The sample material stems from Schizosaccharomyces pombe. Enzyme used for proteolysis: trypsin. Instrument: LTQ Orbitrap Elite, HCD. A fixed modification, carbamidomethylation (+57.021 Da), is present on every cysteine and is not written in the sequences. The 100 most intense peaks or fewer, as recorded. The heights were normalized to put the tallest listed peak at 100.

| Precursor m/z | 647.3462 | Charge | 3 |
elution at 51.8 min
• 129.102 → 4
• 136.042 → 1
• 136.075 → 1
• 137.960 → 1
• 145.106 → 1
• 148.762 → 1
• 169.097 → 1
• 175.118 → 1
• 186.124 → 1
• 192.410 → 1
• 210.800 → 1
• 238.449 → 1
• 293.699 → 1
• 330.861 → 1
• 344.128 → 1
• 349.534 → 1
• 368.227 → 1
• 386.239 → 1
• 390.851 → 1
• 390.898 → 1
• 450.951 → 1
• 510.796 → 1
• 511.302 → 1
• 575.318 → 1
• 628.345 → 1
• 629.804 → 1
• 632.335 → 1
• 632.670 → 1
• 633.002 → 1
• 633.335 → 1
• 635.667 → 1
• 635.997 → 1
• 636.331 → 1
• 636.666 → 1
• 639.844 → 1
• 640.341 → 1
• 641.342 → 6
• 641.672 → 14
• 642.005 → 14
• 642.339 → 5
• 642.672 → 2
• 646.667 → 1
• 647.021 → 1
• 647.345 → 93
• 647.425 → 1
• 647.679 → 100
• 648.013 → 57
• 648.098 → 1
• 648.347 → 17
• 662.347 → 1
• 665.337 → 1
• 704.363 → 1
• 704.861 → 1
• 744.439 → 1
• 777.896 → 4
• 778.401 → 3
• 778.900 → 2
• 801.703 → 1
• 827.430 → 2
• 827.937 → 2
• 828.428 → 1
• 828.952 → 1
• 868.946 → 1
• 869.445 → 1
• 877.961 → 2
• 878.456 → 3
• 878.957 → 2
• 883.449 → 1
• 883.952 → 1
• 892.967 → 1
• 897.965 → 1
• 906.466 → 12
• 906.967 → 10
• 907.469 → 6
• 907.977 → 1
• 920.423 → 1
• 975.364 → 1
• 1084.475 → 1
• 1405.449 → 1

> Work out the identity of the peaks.
| m/z | ion |
|---|---|
| 175.12 | y1 +R |
| 744.44 | y6 |
| 510.80 | y8++ +YL |
| 575.32 | y9++ +E |
| 639.84 | y10++ +E |
| 704.36 | y11++ +E |
| 777.90 | y12++ +F |
| 827.43 | y13++ +V |
| 877.96 | y14++ +T |
| 906.47 | y15++ +G |
| 186.12 | b2 +KG |
| 386.24 | b4 +TV |
| 662.35 | b6 +FE |
| 920.42 | b8 +EE |
| 883.45 | b15++ |
| 628.35 | y5-NH3 |
| 868.95 | y14-H2O++ |
| 897.97 | y15-NH3++ |
| 169.10 | b2-NH3 |
| 368.23 | b4-H2O |
| 641.34 | precursor-H2O+++ |
| 641.67 | precursor-NH3+++ |
| 647.35 | precursor+++ |
| 136.08 | imm(Y) |
| 511.30 | y8++ isotope |
| 640.34 | y10++ isotope |
| 642.01 | precursor-NH3+++ isotope |
| 642.34 | precursor-NH3+++ 2nd isotope |
| 642.67 | precursor-NH3+++ 3rd isotope |
| 647.68 | precursor+++ isotope |
| 648.01 | precursor+++ 2nd isotope |
| 648.35 | precursor+++ 3rd isotope |
| 704.86 | y11++ isotope |
| 778.40 | y12++ isotope |
| 778.90 | y12++ 2nd isotope |
| 827.94 | y13++ isotope |
| 869.45 | y14-H2O++ isotope |
| 878.46 | y14++ isotope |
| 878.96 | y14++ 2nd isotope |
| 883.95 | b15++ isotope |
| 906.97 | y15++ isotope |
| 907.47 | y15++ 2nd isotope |
| 907.98 | y15++ 3rd isotope |

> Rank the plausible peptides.
* KGTVFEEEYLVNSLRR [0.99]